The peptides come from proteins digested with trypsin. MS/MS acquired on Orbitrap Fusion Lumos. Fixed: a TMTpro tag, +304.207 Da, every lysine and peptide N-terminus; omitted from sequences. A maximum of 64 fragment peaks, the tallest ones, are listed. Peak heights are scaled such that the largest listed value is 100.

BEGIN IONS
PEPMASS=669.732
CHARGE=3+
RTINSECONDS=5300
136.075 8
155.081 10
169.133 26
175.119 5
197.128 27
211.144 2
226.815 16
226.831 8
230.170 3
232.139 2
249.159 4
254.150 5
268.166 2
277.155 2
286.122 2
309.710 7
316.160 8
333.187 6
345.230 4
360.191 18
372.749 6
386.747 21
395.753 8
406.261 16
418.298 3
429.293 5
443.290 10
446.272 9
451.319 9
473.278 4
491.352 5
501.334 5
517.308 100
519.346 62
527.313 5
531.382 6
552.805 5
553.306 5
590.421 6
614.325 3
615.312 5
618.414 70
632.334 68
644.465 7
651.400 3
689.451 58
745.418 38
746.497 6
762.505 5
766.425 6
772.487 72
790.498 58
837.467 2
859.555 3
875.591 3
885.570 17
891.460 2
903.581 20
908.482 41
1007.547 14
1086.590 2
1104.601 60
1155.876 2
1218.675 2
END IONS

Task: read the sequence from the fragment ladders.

The precursor's neutral mass is 2006.174 Da, given m/z 669.732 and charge 3+.

The y series is read from the C-terminus and starts from water plus a proton (19.018):
y1 175.119: +156.101 = R
y2 232.139: +57.020 = G
y3 333.187: +101.048 = T
y4 446.272: +113.085 = L/I
y5 517.308: +71.036 = A
y6 632.334: +115.026 = a mass that would fit D
y7 745.418: +113.084 = L/I
y8 908.482: +163.064 = Y
y9 1007.547: +99.065 = V
y10 1104.601: +97.054 = P
How far from the last y ion to MH+? 902.58 = a gap (residues unknown)

The b-ion series, read from the N-terminus, with a start of 1.007 (one proton):
b1 406.261: +405.254 = T with the terminal +304.21
b2 519.346: +113.085 = L/I
b3 618.414: +99.068 = V
b4 689.451: +71.037 = A
b5 790.498: +101.047 = T
b6 903.581: +113.083 = L/I

Partial sequence: TLVATLPVYL[115.026]ALTGR. L stands for leucine or isoleucine, which have the same mass.

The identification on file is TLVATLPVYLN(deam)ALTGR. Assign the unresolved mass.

115.026: N(deam), 115.027 by calculation
Whole peptide: calculated 2006.174 Da, measured 2006.174.

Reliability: 0.99
Identified fragments: 175.119 y1 | 232.139 y2 | 333.187 y3 | 446.272 y4 | 517.308 y5 | 632.334 y6 | 745.418 y7 | 908.482 y8 | 1007.547 y9 | 1104.601 y10 | 552.805 y10++ | 406.261 b1 | 519.346 b2 | 618.414 b3 | 689.451 b4 | 790.498 b5 | 903.581 b6 | 316.160 y3-NH3 | 614.325 y6-H2O | 615.312 y6-NH3 | 891.460 y8-NH3 | 1086.590 y10-H2O | 501.334 b2-H2O | 772.487 b5-H2O | 885.570 b6-H2O | 491.352 a2 | 590.421 a3 | 762.505 a5 | 875.591 a6 | 169.133 internal PV-CO | 197.128 internal PV | 211.144 internal LP | 249.159 internal YL-CO | 277.155 internal YL | 360.191 internal PVY | 473.278 internal LPVY | 136.075 immonium Y | 553.306 y10++ isotope